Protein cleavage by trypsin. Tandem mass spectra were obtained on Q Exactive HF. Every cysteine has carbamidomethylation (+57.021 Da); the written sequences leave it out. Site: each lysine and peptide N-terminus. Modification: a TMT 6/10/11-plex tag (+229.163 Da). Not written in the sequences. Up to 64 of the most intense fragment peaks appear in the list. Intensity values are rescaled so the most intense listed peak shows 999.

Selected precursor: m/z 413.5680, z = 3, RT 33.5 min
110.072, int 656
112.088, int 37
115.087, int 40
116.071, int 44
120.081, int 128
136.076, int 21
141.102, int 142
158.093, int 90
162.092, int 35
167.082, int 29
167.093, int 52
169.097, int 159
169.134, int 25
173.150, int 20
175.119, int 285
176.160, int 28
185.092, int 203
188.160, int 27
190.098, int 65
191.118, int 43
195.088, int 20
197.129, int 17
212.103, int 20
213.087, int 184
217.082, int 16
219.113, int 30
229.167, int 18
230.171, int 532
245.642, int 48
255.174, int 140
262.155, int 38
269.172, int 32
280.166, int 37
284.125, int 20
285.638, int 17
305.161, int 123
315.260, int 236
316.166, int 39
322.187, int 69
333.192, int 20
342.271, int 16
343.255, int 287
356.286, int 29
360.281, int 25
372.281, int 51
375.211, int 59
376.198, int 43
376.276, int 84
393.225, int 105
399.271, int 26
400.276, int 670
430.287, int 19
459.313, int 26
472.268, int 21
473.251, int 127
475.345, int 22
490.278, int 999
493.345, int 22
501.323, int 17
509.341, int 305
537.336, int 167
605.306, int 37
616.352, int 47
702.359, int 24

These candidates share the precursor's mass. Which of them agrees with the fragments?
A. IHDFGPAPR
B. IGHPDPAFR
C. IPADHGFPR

Option: B; peptide: IGHPDPAFR.

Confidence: 99%
Fragment matches: y1 at 175.119, y2 at 322.187, y3 at 393.225, y4 at 490.278, y4^2 at 245.642, y5 at 605.306, y6 at 702.359, b1 at 343.255, b2 at 400.276, b3 at 537.336, b3^2 at 269.172, b5^2 at 375.211, y1-NH3 at 158.093, y2-NH3 at 305.161, y3-NH3 at 376.198, y4-H2O at 472.268, y4-NH3 at 473.251, a1 at 315.260, a2 at 372.281, a3 at 509.341, internal PA-CO at 141.102, internal GH-CO at 167.093, internal PA at 169.097, internal PD-CO at 185.092, internal AF-CO at 191.118, internal GH at 195.088, internal PD at 213.087, internal AF at 219.113, internal DPA at 284.125, internal PAF at 316.166, imm(H) at 110.072, imm(R-NH3) at 112.088, imm(F) at 120.081, cleaved tag at 230.171